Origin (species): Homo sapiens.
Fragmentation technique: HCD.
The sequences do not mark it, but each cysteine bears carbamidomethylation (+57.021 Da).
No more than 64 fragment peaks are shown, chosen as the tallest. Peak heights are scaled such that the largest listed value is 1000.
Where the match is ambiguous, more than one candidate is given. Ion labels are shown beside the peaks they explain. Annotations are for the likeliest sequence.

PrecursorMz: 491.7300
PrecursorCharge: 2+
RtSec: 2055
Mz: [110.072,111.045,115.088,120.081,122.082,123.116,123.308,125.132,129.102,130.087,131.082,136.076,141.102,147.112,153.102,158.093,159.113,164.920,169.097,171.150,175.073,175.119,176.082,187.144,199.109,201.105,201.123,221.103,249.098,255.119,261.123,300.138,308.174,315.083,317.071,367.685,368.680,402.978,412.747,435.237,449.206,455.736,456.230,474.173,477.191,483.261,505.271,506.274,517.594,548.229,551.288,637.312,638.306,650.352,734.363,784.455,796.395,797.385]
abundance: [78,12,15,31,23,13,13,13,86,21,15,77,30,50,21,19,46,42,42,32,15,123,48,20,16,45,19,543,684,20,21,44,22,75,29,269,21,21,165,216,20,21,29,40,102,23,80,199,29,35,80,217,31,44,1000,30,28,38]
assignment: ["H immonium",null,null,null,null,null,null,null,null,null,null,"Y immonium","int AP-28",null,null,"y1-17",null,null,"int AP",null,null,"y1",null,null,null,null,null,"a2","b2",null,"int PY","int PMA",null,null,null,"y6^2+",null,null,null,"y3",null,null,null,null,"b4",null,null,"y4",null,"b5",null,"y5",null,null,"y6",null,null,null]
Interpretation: (-17.03)-QHPMAPYR [good]
Formula: C44H63N13O11S
Calculated monoisotopic mass: 981.4491 Da
Error: -3.7 ppm
Explained intensity: 72%
Protein match: RIB43A-like with coiled-coils protein 1 (RIBC1, Q8N443)
Residues: 261-268
Protein's organism: Homo sapiens
Neutral mass: 981.445 Da
Residues whose order the peaks leave open: Q1-H2, P6-Y7